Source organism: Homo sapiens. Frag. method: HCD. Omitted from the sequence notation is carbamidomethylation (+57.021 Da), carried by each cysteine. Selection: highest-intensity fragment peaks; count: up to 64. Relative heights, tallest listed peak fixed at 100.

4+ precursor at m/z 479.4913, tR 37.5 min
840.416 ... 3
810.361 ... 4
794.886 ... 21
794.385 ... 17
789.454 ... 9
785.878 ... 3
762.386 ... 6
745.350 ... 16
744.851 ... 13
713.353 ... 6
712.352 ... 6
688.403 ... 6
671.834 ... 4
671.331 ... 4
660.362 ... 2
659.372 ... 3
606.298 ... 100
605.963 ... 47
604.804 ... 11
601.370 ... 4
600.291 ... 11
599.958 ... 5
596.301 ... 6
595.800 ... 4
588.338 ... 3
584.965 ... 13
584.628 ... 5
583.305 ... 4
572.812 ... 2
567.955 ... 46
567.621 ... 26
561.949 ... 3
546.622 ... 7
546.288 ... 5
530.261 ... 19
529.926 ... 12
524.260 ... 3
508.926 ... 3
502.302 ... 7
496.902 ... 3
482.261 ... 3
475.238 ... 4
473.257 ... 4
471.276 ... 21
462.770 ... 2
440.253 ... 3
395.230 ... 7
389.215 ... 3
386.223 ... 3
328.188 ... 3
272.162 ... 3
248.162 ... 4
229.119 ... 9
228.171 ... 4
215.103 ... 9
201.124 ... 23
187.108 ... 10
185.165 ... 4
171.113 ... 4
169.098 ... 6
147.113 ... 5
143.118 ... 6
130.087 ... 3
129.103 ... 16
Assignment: VDIVM[Oxidation]NHHLQETSFTK, secure
Mods: oxidation on M5
Molecular formula: C83H131N23O27S
Precursor mass error: +2.9 ppm
Share of listed intensity explained: 65%
Source protein: Translationally-controlled tumor protein (TPT1, P13693)
Organism: Homo sapiens
Peaks accounted for:
147.11,y(1)
248.16,y(2)
395.23,y(3)
482.26,y(4)
583.31,y(5)
712.35,y(6)
840.42,y(7)
671.33,y(11)²⁺
744.85,y(12)²⁺
496.90,y(12)³⁺
794.39,y(13)²⁺
529.93,y(13)³⁺
567.62,y(14)³⁺
605.96,y(15)³⁺
215.10,b(2)
328.19,b(3)
129.10,y(1)-H2O
130.09,y(1)-NH3
762.39,y(13)-CH4SO²⁺
785.88,y(13)-NH3²⁺
187.11,a(2)
475.24,p-NH3⁴⁺
530.26,y(13)³⁺ M+1
567.96,y(14)³⁺ M+1
606.30,y(15)³⁺ M+1
671.83,y(11)²⁺ M+1
745.35,y(12)²⁺ M+1
794.89,y(13)²⁺ M+1